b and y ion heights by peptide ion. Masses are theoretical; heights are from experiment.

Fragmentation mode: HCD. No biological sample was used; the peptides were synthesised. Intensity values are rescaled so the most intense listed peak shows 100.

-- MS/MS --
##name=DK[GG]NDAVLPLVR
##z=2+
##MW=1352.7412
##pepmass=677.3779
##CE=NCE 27
mass/charge;height;annotation
175.1190;11.0;y1
274.1874;4.0;y2
358.1721;27.0;b2
387.2714;3.0;y3
472.2150;18.0;b3
484.3242;100.0;y4
587.2420;14.0;b4
597.4083;64.0;y5
619.8644;15.0;y10^2
658.2791;10.0;b5
696.4767;37.0;y6
757.3475;21.0;b6
767.5138;34.0;y7
870.4316;33.0;b7
882.5407;38.0;y8
996.5837;77.0;y9
1080.5684;2.0;b9
1179.6368;5.0;b10

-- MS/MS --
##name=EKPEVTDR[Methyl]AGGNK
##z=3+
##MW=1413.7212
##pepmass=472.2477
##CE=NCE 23
mass/charge;height;annotation
466.2514;84.0;y9^2
530.7727;2.0;y10^2
579.2991;100.0;y11^2
634.8151;1.0;b12^2

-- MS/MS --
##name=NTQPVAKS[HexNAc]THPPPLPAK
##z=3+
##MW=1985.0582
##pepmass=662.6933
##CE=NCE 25
mass/charge;height;annotation
147.1128;6.0;y1
216.0979;19.0;b2
315.2027;15.0;y3
344.1565;23.0;b3
360.2262;34.0;y7^2
370.2085;4.0;b7^2
622.3923;7.0;y6
634.3175;15.0;b10^2
719.4450;36.0;y7
821.9618;100.0;y14^2
836.4387;14.0;b14^2
885.9911;12.0;y15^2
920.4836;12.0;b16^2
1267.6277;4.0;b10

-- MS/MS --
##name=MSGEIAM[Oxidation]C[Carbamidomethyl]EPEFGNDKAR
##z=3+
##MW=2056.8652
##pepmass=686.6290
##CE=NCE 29
mass/charge;height;annotation
175.1190;11.0;y1
219.0798;28.0;b2
246.1561;4.0;y2
276.1013;9.0;b3
330.6748;3.0;y6^2
374.2510;14.0;y3
404.2090;9.0;y7^2
405.1439;27.0;b4
489.2780;3.0;y4
517.2567;33.0;y9^2
518.2279;7.0;b5
581.7780;2.0;y10^2
589.2650;4.0;b6
603.3209;4.0;y5
660.3423;21.0;y6
661.7933;20.0;y11^2
735.3110;33.0;y12^2
736.3004;4.0;b7
770.8296;73.0;y13^2
807.4108;23.0;y7
827.3716;35.0;y14^2
891.8929;5.0;y15^2
896.3311;3.0;b8
920.4036;37.0;y16^2
936.4534;7.0;y8
963.9197;47.0;y17^2
1025.3737;3.0;b9
1033.5061;100.0;y9
1162.5487;13.0;y10
1322.5793;14.0;y11
1469.6147;3.0;y12
1540.6519;3.0;y13

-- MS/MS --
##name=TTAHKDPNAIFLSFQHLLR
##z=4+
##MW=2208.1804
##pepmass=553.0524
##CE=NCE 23
mass/charge;height;annotation
203.1026;19.0;b2
269.6766;8.0;y4^2
288.2030;6.0;y2
327.6639;3.0;b6^2
333.7059;3.0;y5^2
376.1903;2.0;b7^2
387.5573;3.0;y9^3
401.2871;11.0;y3
407.2401;4.0;y6^2
411.1987;6.0;b4
425.2520;4.0;y10^3
433.2118;11.0;b8^2
450.7561;16.0;y7^2
468.7303;27.0;b9^2
507.2982;23.0;y8^2
519.2963;41.0;y13^3
525.2723;49.0;b10^2
580.8324;100.0;y9^2
598.8066;9.0;b11^2
600.3369;14.0;y15^3
603.6408;8.0;b16^3
637.3744;29.0;y10^2
641.3355;5.0;b17^3
646.0233;33.0;y16^3
654.3206;18.0;b6
655.3486;13.0;b12^2
666.4045;8.0;y5
669.7023;60.0;y17^3
672.8929;13.0;y11^2
698.8646;13.0;b13^2
703.3848;3.0;y18^3
772.3988;4.0;b14^2
778.4408;4.0;y13^2
813.4730;3.0;y6
836.4281;5.0;b15^2
900.5050;10.0;y7
936.4534;3.0;b9
1013.5891;2.0;y8

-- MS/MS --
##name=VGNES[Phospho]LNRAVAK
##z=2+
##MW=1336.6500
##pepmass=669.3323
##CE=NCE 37
mass/charge;height;annotation
147.1128;96.0;y1
157.0972;24.0;b2
218.1499;100.0;y2
271.1401;28.0;b3
317.2183;18.0;y3
388.2554;12.0;y4
475.7082;8.0;b8^2
511.2268;10.0;b9^2
544.3566;15.0;y5
658.3995;40.0;y6
771.4835;31.0;y7
1021.4462;11.0;b9

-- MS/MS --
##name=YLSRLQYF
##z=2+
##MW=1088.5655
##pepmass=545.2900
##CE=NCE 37
mass/charge;height;annotation
166.0863;84.0;y1
277.1547;10.0;b2
329.1496;15.0;y2
381.2189;2.0;b6^2
462.7505;1.0;b7^2
520.2878;19.0;b4
633.3719;10.0;b5
726.3933;5.0;y5
761.4304;49.0;b6
813.4254;100.0;y6
924.4938;9.0;b7
926.5094;32.0;y7

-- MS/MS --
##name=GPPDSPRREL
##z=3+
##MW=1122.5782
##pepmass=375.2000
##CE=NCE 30
mass/charge;height;annotation
155.0815;7.0;b2
335.7034;1.0;y5^2
379.2194;45.0;y6^2
436.7329;4.0;y7^2
485.2592;100.0;y8^2